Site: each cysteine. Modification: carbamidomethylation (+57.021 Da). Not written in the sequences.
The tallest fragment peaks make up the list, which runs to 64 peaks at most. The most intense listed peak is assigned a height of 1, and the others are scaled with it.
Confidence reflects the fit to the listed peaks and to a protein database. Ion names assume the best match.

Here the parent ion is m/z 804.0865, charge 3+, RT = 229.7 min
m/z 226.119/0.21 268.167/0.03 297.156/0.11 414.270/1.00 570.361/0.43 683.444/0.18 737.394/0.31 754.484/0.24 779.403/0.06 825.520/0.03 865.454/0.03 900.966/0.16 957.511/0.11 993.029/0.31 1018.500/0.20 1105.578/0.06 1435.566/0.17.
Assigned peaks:
ion	m/z
y9	1018.500
y15++	865.454
y16++	900.966
y17++	957.511
y18++	993.029
y20++	1105.578
y20+++	737.394
internal PQA	297.156
ID: AEPQALAEQIDLLGGMLQDNRK, 90%
Modifications: none; Chemical formula: C102H172N30O35S; Error: +2.3 ppm; Share of listed intensity explained: 36%; Backbone bonds with an ion: 6 of 21; Protein's organism: Pseudomonas putida; Observed mass: 2409.238 Da

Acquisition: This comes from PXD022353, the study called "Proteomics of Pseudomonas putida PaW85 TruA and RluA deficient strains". Biological source: Pseudomonas putida KT2440. The sample: strain: PaW85 (KT2440 isogenic); material: whole cells; genotype: truA deletion; medium: M9 glucose + casamino acids; time: mid-log phase. Proteolysis: trypsin. Source instrument: LTQ Orbitrap XL.